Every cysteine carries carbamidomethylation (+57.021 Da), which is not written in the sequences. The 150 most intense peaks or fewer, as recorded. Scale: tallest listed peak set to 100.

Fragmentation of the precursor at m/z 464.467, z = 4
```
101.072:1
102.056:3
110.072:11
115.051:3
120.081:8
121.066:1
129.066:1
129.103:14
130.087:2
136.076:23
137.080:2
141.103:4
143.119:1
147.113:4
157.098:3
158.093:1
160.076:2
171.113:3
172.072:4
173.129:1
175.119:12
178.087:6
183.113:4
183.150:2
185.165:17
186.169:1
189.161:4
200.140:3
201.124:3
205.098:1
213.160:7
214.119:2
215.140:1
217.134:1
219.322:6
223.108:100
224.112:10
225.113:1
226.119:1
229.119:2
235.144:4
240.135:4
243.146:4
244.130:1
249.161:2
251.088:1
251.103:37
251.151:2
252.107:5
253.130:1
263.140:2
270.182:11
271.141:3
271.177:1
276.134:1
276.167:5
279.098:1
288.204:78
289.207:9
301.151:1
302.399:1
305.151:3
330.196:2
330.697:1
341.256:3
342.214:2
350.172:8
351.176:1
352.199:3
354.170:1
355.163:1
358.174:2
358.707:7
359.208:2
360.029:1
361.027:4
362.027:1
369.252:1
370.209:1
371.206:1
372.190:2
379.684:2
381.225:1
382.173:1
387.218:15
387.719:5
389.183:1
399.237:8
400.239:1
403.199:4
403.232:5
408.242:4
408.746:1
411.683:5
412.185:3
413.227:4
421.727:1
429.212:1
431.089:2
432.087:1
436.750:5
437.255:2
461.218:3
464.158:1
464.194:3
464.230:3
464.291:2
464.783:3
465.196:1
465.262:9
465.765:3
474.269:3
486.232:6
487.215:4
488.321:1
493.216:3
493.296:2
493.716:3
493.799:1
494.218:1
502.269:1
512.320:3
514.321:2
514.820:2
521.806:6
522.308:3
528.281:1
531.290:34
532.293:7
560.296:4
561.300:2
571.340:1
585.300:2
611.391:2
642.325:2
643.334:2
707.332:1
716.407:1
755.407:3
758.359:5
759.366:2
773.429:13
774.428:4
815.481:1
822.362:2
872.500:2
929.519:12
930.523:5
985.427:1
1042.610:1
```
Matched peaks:
| m/z | ion |
|---|---|
| 175.119 | y(1) +R |
| 276.167 | y(2) +T |
| 413.227 | y(3) +H |
| 560.296 | y(4) +F |
| 707.332 | y(5) +M[Oxidation] |
| 354.170 | y(5)^2+ |
| 822.362 | y(6) +D |
| 411.683 | y(6)^2+ |
| 985.427 | y(7) +Y |
| 493.216 | y(7)^2+ |
| 358.174 | b(2) +DK[GG] |
| 487.215 | b(3) +E |
| 158.093 | y(1)-17 |
| 643.334 | y(5)-64 |
| 758.359 | y(6)-64 |
| 379.684 | y(6)-64^2+ |
| 461.218 | y(7)-64^2+ |
| 102.056 | imm. E |
| 110.072 | imm. H |
| 120.081 | imm. F |
| 136.076 | imm. Y |
| 137.080 | imm. Y isotope |
| 412.185 | y(6)^2+ isotope |
| 493.716 | y(7)^2+ isotope |
| 494.218 | y(7)^2+ 2nd isotope |
| 561.300 | y(4) isotope |
| 759.366 | y(6)-64 isotope |
Candidate peptides:
* DK[GG]EVGNLYDM[Oxidation]FHTR: 90%
Modifications: a diglycine remnant of ubiquitin on K2 and oxidation on M10
Theoretical neutral mass: 1853.8366 Da
Intensity explained: 15%
Bond coverage: 9 of 13
Species: Homo sapiens
Neutral mass: 1853.839 Da
Order not shown by the fragments: D1-K2, V4-L7

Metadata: Organism of origin: Homo sapiens. Recorded for this sample: strain: U2OS; material: cells; treatment: MG132 (proteasome inhibitor); dose: 10 µM; time: 4 h; medium: DMEM with 10% fetal bovine serum; extract: diGly (K-ε-GG) antibody enrichment; fraction: pool P2. Cleaved with trypsin. Spectra were recorded on Q Exactive using HCD fragmentation.